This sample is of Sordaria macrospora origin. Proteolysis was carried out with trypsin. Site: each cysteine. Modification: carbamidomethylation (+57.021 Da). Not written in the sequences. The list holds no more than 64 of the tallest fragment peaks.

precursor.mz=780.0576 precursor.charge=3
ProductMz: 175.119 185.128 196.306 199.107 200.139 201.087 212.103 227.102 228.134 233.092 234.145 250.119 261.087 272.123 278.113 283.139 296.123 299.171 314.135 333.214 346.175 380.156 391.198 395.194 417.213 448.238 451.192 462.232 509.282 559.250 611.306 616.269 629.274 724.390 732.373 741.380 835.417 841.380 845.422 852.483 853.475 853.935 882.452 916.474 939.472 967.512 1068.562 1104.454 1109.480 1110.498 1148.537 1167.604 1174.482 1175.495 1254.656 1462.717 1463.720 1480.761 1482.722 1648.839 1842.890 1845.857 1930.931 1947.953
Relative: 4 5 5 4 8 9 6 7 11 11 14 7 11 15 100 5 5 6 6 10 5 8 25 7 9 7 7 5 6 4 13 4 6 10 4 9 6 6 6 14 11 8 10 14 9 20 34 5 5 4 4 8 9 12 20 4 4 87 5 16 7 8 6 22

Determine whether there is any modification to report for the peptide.
Yes, this peptide carries deamidation on N15.

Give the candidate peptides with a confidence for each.
YNLANGGPAPESVTN(+0.98)KIYDVSK (0.98)

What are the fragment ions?
278.113 is b2 | 1480.761 is y13 | 1068.562 is y9 | 391.198 is b3 | 1947.953 is y19 | 1254.656 is y11 | 967.512 is y8 | 1648.839 is y15 | 852.483 is y7 | 234.145 is y2 | 611.306 is y5 | 261.087 is b2-NH3 | 228.134 is int. NL | 333.214 is y3 | 724.390 is y6 | 200.139 is int. NL-CO | 227.102 is int. PE | 395.194 is int. PAPE | 448.238 is y4 | 250.119 is a2 | 299.171 is int. NLA | 212.103 is int. GGP | 841.380 is b9-NH3 | 1930.931 is y19-NH3 | 314.135 is int. PES | 629.274 is int. PESVTN(+0.98) | 296.123 is int. PES-H2O | 185.128 is int. LA | 462.232 is b4 | 283.139 is int. GGPA | 199.107 is int. PE-CO | 559.250 is b5-NH3 | 616.269 is b6-NH3 | 732.373 is y13-NH3(2+) | 1463.720 is y13-NH3 | 1462.717 is y13-H2O

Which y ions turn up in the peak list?
y2, y3, y4, y5, y6, y7, y8, y9, y11, y13, y15 and y19.